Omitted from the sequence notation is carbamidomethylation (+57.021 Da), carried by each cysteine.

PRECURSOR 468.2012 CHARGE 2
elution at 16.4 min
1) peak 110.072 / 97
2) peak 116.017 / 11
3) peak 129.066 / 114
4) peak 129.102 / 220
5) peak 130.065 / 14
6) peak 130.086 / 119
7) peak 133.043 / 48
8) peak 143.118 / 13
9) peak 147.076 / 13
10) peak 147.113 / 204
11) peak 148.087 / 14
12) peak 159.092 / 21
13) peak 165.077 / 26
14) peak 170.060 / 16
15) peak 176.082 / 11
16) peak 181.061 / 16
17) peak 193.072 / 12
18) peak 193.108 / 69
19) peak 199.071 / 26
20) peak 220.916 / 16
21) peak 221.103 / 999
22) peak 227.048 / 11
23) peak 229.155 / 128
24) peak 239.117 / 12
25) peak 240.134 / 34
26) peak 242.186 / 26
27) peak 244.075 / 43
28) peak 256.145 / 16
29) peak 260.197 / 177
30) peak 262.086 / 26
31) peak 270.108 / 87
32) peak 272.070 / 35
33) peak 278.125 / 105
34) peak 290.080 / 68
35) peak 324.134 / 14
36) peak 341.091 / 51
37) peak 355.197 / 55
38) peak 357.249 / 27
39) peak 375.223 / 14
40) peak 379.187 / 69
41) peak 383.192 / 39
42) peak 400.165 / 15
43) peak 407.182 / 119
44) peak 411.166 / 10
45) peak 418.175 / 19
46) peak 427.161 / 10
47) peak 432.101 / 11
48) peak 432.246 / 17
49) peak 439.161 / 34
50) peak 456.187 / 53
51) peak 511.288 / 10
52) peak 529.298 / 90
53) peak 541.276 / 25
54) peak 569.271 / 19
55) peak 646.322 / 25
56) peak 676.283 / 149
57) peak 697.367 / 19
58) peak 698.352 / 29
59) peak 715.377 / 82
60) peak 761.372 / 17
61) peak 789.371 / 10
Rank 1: unknown

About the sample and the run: Sample species: Homo sapiens. The proteins were cleaved with trypsin. Instrument for these spectra: Q Exactive HF.